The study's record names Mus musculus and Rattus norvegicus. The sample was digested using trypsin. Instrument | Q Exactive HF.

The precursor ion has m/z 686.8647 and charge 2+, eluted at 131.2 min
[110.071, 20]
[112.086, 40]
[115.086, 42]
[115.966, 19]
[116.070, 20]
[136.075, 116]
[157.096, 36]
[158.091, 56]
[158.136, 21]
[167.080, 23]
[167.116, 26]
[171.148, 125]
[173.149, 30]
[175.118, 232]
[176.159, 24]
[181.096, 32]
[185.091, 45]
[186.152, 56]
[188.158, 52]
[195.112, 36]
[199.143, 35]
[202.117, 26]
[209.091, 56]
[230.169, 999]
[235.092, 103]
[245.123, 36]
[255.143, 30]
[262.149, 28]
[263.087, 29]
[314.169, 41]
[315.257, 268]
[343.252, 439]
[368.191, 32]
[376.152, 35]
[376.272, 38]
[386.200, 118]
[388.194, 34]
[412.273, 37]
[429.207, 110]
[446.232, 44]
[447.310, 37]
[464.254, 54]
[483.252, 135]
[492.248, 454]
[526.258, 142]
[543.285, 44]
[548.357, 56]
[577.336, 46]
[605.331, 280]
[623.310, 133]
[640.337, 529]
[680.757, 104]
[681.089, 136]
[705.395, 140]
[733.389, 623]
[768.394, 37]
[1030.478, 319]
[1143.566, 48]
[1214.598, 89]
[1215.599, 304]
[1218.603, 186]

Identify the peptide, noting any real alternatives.
  (tmt)-IC(mmts)LQPPPSSR, 99%

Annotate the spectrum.
imm. R-NH3 112.086, int PS-CO 157.096, y1-NH3 158.091, int PS-H2O 167.080, int PP-CO 167.116, y1 175.118, int PS 185.091, int PP 195.112, whole tag 230.169, int C(mmts)L-CO 235.092, y2-NH3 245.123, y2 262.149, int C(mmts)L 263.087, a1 315.257, b1 343.252, y4-NH3 429.207, y4 446.232, a2 464.254, b2 492.248, y5-NH3 526.258, y5 543.285, a3 577.336, b3 605.331, y6-NH3 623.310, y6 640.337, a4 705.395, b4 733.389, y7 768.394, y9 1030.478

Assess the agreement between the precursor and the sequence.
By calculation the m/z is 686.8676, which means an error of -4.2 ppm.

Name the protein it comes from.
Valine--tRNA ligase (Vars1, Q9Z1Q9, Mus musculus), residues 40 to 49 (not unique: other genes encoding it, 2).

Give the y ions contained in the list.
y1, y2, y4, y5, y6, y7 and y9.